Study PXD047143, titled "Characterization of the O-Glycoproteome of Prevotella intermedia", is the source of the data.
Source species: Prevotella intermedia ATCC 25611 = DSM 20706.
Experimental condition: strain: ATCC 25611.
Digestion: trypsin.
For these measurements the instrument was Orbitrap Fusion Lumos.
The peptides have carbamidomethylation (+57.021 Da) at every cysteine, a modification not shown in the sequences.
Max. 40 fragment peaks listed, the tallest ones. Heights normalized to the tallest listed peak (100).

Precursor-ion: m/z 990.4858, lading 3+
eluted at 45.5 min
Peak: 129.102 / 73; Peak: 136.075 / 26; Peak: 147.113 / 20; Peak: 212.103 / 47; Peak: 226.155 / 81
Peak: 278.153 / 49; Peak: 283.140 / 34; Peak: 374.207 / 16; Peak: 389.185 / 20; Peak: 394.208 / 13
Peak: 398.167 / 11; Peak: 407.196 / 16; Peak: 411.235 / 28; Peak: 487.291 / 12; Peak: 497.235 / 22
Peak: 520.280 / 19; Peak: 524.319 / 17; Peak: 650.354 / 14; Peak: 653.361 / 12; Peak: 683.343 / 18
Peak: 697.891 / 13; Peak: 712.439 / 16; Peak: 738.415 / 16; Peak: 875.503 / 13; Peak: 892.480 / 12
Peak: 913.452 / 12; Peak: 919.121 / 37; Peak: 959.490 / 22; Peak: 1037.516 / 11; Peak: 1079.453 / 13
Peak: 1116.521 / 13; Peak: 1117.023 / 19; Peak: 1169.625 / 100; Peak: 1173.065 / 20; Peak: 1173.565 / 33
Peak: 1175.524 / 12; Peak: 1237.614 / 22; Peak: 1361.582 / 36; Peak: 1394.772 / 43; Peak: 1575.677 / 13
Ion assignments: y1 +K = 147.113 | y2 +M = 278.153 | y3 +E = 407.196 | y4 +L = 520.280 | y5 +Y = 683.343 | y7 +YL = 959.490 | y9 +PI = 1169.625 | y11 +PK = 1394.772 | y11^2 = 697.891 | y18^2 = 1116.521 | y19^2 +I = 1173.065 | y23^3 = 919.121 | b5 = 497.235 | b7 +KI = 738.415 | b14 = 1575.677 | y1-H2O = 129.102 | y3-H2O = 389.185 | internal PN = 212.103 | internal PK = 226.155 | internal PNA = 283.140 | internal PIY = 374.207 | internal DPNA = 398.167 | internal PNAK = 411.235 | internal PIYL = 487.291 | internal PNAKI = 524.319 | internal PIYLY = 650.354 | internal PNAKIE = 653.361 | internal PKPIYL = 712.439 | immonium Y = 136.075 | y18^2+i = 1117.023 | y19^2+i = 1173.565
Leading candidate: VDPNAKIEYDEDGEPKPIYLYLEMK
Est. probability: 90%
Could also be: none in contention
Modified residues: none
Formula: C135H205N29O44S
Calculated mass: 2968.4416 Da
Error: -2.0 ppm
Bond coverage: 12 of 24
Observed mass: 2968.436 Da